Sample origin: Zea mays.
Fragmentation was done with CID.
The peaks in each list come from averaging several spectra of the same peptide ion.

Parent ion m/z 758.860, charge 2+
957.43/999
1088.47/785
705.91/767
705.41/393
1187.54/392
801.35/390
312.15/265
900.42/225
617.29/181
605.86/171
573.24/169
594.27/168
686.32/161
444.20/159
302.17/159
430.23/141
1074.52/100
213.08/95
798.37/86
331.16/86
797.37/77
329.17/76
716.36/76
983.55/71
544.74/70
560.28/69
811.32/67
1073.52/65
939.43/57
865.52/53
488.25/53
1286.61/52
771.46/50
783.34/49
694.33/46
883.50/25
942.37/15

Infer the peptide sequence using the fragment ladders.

The neutral mass is 1515.705 Da for the 2+ precursor at m/z 758.860.

From the C-terminus, the y series, with water plus one proton (19.018) as its origin:
y? 444.20: +425.18 = an unassigned stretch
y? 573.24: +129.04 = E
y? 686.32: +113.08 = L/I
y? 801.35: +115.03 = D
y? 900.42: +99.07 = V
y? 957.43: +57.01 = G
y? 1088.47: +131.04 = M
y? 1187.54: +99.07 = V
y? 1286.61: +99.07 = V
Taking the last y ion from MH+ leaves 230.10 = a gap that may be E + T, or M + V (this step gives no order)

b ions, from the N-terminus, starting at a proton (1.007):
b? 560.28: +559.27 = an unassigned stretch
b? 617.29: +57.01 = G
b? 716.36: +99.07 = V
b? 1073.52: +357.16 = an unassigned stretch
MH+ less water exceeds the last b ion by 425.18, corresponding to an unassigned stretch

Sequence with mass gaps: <230.10>VVMGVDLE<425.18>. Each L may be isoleucine.

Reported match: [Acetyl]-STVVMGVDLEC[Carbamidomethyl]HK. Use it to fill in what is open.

[Acetyl]-ST accounts for the 230.10 gap (calc. 230.090).
C[Carbamidomethyl]HK accounts for the 425.18 gap (calc. 425.185).
Total: 1515.706 Da calculated, 1515.705 Da from the precursor.

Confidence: very high
Peak annotations: y3 = 444.20 | y4 = 573.24 | y5 = 686.32 | y6 = 801.35 | y7 = 900.42 | y8 = 957.43 | y9 = 1088.47 | y9++ = 544.74 | y10 = 1187.54 | y10++ = 594.27 | y11 = 1286.61 | y12++ = 694.33 | b5 = 560.28 | b6 = 617.29 | b7 = 716.36 | b10 = 1073.52 | y6-H2O = 783.34 | y8-H2O = 939.43 | b2-H2O = 213.08 | b3-H2O = 312.15 | a3 = 302.17